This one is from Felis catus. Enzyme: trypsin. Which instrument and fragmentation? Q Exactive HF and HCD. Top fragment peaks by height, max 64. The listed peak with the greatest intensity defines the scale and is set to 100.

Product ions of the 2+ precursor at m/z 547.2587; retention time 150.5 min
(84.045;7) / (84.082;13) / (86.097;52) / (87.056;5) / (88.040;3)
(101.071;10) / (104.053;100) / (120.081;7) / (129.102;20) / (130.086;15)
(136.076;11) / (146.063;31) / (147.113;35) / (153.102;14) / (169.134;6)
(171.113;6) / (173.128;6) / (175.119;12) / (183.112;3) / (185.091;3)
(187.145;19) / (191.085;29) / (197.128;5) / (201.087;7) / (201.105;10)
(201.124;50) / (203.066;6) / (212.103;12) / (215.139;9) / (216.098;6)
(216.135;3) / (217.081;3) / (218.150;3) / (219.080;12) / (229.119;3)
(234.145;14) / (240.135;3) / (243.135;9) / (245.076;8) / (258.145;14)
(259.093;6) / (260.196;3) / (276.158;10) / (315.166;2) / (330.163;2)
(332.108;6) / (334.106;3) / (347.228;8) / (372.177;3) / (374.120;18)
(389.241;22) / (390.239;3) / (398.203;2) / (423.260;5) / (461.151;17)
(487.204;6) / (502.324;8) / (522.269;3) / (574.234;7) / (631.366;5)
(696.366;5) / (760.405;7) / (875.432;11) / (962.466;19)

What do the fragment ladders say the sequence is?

Precursor m/z = 547.2587, charge = 2+, neutral mass = 1092.503 Da.

y ladder as read from the C-terminus, with water plus a proton (19.018) as the base:
y1 147.113: +128.095 = K
y2 276.158: +129.045 = E
y3 389.241: +113.083 = L/I
y4 502.324: +113.083 = L/I
y5 631.366: +129.042 = E
y6 760.405: +129.039 = E
y7 875.432: +115.027 = D
y8 962.466: +87.034 = S
Remainder from the last y ion to MH+: 131.04 = M

Reading the b ions from the N-terminus, with a proton (1.007) as the start:
b2 219.080: +218.073 = perhaps A + M(+15.99), or M + S (order unknown)
b3 334.106: +115.026 = D

The spectrum is assigned to MSDEEILEK, calculated mass 1092.501 Da. The ladders do not distinguish L from I.

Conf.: confident
Fragment ions:
Imm-E-H2O	84.045
Imm-K-NH3	84.082
Imm-L/I	86.097
Imm-D	88.040
Imm-M	104.053
y1-H2O	129.102
y1-NH3	130.086
y1	147.113
a2	191.085
SD internal	203.066
EI-CO internal	215.139
DE-CO internal	217.081
b2	219.080
EI internal	243.135
DE internal	245.076
y2-H2O	258.145
EE internal	259.093
y2	276.158
SDE internal	332.108
b3	334.106
EEI internal	372.177
DEE internal	374.120
y3	389.241
SDEE internal	461.151
DEEI internal	487.204
y4	502.324
y5	631.366
y6	760.405
y7	875.432
y8	962.466